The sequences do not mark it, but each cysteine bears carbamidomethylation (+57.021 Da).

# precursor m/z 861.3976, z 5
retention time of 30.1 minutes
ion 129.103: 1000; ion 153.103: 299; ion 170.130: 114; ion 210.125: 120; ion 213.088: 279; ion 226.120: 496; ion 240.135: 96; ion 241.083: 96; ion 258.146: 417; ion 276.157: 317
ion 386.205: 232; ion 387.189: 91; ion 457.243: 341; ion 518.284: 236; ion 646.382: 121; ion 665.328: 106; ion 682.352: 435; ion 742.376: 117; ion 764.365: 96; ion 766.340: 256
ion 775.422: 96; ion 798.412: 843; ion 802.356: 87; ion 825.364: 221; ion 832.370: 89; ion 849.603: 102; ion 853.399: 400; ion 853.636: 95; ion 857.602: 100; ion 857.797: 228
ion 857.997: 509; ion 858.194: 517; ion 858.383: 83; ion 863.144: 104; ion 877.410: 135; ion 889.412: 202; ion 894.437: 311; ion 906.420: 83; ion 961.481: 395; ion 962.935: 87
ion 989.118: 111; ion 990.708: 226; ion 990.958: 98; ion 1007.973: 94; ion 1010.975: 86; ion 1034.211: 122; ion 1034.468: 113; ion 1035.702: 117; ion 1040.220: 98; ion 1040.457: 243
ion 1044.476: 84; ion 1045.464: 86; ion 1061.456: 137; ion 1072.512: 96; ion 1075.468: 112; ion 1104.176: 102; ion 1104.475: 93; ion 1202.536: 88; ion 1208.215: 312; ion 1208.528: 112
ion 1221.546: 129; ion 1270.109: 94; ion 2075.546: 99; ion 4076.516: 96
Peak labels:
y1-H2O: 129.103
y2-H2O: 258.146
y2: 276.157
b3: 387.189
y4: 518.284
y5: 646.382
b6-H2O: 665.328
y6: 775.422
y14(2+): 825.364
prec-H2O(5+): 857.797
prec-NH3(5+): 857.997
prec-NH3(5+) isotope: 858.194
b8-H2O: 877.410
y15(2+): 889.412
y8: 961.481
y17(2+): 1010.975
y9-H2O: 1072.512
y18(2+): 1075.468
y10-NH3: 1202.536
Suggested sequence: (ac)-KTDAPQPDVKEEEEEKEEEKDKGDEEEEGEEKLEEK
Estimated probability: 90%
Modified residues: acetylation on the N-terminus
Bonds covered: 10 of 35
Protein match: Calnexin (CANX, P27824)
Species: Homo sapiens
Measured neutral mass: 4301.952 Da
Residues whose order the peaks leave open: K1-D3, A4-E18, K20-D21, G23-E28, G29-E30, L33-E34, E35-K36

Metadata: This one is from Homo sapiens. Digest: trypsin. Fragmentation was done with HCD.